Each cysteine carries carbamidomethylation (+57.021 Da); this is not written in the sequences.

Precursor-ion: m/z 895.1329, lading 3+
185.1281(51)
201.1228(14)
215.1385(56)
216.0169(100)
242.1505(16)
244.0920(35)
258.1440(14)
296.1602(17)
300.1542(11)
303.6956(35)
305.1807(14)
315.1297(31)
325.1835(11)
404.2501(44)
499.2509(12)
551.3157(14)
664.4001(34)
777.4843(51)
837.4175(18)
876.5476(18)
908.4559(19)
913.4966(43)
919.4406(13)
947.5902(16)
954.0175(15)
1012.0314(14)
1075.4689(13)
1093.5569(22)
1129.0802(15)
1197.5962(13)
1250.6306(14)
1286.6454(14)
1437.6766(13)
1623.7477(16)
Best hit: LADQAYDFVRDAAANDAVILFVGTK
Chance of being right: 0.90
Modified residues: none | Elemental formula: C121H187N31O38 | Calculated monoisotopic mass: 2682.3653 Da | Error: +4.3 ppm | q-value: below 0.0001 | Precursor neutral mass: 2682.377 Da
Annotated peaks: {"777.4843": "y7", "185.1281": "b2", "404.2501": "y4", "664.4001": "y6", "315.1297": "ADQ internal", "876.5476": "y8", "947.5902": "y9", "954.0175": "y18++", "305.1807": "y3", "551.3157": "y5", "258.1440": "VGT internal", "499.2509": "b5", "300.1542": "b3"}

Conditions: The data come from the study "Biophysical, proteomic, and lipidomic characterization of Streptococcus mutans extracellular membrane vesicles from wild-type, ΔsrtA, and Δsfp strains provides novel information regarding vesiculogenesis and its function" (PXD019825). The sample is from Streptococcus mutans serotype C. Conditions of this sample: material: cytoplasmic membrane; medium: Terleckyj defined medium; genotype: srtA deletion. Digested with trypsin. Data were collected on Q Exactive HF.